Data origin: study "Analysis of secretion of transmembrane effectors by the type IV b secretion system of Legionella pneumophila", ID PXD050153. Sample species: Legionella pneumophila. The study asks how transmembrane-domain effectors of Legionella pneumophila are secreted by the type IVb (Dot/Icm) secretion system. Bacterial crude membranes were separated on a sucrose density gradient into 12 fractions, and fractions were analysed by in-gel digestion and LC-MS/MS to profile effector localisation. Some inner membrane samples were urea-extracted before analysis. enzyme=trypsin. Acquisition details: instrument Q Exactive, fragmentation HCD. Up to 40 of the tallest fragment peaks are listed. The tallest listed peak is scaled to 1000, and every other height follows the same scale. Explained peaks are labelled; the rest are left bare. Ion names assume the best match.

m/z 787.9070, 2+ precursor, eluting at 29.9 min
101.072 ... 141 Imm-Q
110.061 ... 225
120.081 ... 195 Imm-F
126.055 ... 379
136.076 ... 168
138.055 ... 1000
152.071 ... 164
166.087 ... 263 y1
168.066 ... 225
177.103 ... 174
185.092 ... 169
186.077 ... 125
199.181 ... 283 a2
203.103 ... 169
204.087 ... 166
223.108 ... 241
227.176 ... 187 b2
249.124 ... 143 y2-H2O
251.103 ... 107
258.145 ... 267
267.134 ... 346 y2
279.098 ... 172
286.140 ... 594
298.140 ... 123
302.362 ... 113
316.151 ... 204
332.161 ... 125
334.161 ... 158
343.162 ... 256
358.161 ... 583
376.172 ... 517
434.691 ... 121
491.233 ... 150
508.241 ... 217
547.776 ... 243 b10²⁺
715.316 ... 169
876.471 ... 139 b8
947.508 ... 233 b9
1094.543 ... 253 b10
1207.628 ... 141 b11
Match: LLQAQHNAAM(+15.99)LTTF
Certainty: 0.99
PTMs: oxidation on M10
Elemental formula: C69H111N19O21S
Precursor mass error: +4.6 ppm
Matched intensity: 27%
Bonds covered: 7 of 13
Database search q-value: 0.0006
Neutral mass: 1573.799 Da
Termini: one end was not made by the enzyme
Order not shown by the fragments: Q3-A8